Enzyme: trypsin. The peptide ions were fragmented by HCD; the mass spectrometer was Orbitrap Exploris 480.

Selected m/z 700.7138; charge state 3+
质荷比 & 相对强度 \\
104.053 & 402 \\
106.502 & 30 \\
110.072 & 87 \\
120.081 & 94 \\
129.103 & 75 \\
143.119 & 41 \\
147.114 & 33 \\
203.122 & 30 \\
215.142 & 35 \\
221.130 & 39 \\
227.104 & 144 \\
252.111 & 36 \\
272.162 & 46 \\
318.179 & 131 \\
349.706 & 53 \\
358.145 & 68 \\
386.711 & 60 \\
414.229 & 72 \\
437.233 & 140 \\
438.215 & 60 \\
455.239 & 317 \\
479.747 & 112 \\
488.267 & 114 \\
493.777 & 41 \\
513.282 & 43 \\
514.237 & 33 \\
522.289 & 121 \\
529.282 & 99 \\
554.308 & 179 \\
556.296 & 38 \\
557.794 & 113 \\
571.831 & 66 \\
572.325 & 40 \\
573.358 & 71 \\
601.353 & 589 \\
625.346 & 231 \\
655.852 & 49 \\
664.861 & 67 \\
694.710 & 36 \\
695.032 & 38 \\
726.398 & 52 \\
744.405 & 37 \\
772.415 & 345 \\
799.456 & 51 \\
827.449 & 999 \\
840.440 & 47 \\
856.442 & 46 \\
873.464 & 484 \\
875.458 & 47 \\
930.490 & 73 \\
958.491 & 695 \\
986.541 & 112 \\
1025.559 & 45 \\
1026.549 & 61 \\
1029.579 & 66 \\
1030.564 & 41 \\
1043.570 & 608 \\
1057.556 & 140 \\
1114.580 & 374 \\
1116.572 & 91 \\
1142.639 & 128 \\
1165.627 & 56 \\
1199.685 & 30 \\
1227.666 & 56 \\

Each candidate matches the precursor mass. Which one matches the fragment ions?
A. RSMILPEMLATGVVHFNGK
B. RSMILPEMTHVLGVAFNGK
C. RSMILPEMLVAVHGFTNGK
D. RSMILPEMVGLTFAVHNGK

Answer: D

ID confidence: 0.99
Matched peaks: {"y1": 147.114, "y3": 318.179, "y4": 455.239, "y5": 554.308, "y6": 625.346, "y7": 772.415, "y7++": 386.711, "y8": 873.464, "y8++": 437.233, "y9": 986.541, "y9++": 493.777, "y10": 1043.570, "y10++": 522.289, "y11": 1142.639, "b4": 488.267, "b5": 601.353, "b6++": 349.706, "b7": 827.449, "b7++": 414.229, "b8": 958.491, "b8++": 479.747, "b9": 1057.556, "b9++": 529.282, "b10": 1114.580, "b10++": 557.794, "b11": 1227.666, "b12++": 664.861, "y1-H2O": 129.103, "y4-NH3": 438.215, "y8-NH3": 856.442, "y10-H2O": 1025.559, "y10-NH3": 1026.549, "y10-H2O++": 513.282, "b12-H2O++": 655.852, "a5": 573.358, "a7": 799.456, "a8": 930.490, "precursor-H2O+++": 694.710, "precursor-NH3+++": 695.032, "int. LT": 215.142, "int. PE": 227.104, "int. HN": 252.111, "int. GLT": 272.162, "int. PEM": 358.145, "int. PEMVG": 514.237, "immonium M": 104.053, "immonium H": 110.072, "immonium F": 120.081}